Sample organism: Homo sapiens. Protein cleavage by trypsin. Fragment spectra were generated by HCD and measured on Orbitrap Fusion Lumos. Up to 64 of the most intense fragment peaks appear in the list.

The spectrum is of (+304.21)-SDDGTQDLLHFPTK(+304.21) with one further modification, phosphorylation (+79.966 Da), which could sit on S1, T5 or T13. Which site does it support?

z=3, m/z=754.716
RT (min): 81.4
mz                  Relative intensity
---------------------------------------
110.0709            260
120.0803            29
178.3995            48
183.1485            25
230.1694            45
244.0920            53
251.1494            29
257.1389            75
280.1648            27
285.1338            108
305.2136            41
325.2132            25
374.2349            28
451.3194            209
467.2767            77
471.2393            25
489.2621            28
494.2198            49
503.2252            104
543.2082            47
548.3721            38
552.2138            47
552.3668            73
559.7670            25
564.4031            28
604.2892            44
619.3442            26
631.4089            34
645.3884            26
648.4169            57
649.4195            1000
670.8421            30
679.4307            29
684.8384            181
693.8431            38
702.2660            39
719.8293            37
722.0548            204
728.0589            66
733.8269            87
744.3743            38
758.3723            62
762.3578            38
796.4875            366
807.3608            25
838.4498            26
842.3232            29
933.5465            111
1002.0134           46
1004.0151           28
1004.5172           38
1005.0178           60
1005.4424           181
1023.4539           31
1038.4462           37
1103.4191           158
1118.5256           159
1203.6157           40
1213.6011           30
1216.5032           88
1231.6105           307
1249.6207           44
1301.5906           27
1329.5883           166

The site turns out to be S1: (+304.21)-S(+79.97)DDGTQDLLHFPTK(+304.21). A modification at S1 accounts for b3 at 702.2660 and y12++ at 838.4498, whereas one at T5 does not. ion(s): y3 at 649.4195, y4 at 796.4875 and b9 at 1329.5883 | fits: S1 | does not fit: T13.

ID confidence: near certain
Interpreted peaks: [(649.4195, "y3"), (796.4875, "y4"), (1231.6105, "b9-H3PO4"), (110.0709, "immonium H"), (451.3194, "y1"), (722.0548, "parent-H3PO4+++"), (684.8384, "b10-H3PO4++"), (1005.4424, "b7-H3PO4"), (1329.5883, "b9"), (1118.5256, "b8-H3PO4"), (1103.4191, "b7"), (933.5465, "y5"), (285.1338, "int(HF)"), (1216.5032, "b8"), (733.8269, "b10++"), (467.2767, "y5++"), (257.1389, "int(HF-CO)"), (552.3668, "y2"), (758.3723, "b11-H3PO4++"), (244.0920, "int(QD)"), (604.2892, "b3-H3PO4"), (305.2136, "whole tag"), (702.2660, "b3"), (762.3578, "b5-H3PO4"), (631.4089, "y3-H2O"), (120.0803, "immonium F"), (842.3232, "b5-H2O"), (251.1494, "int(LH)"), (489.2621, "b2-H3PO4"), (1301.5906, "a9"), (838.4498, "y12++"), (807.3608, "b11++"), (325.2132, "y3++")]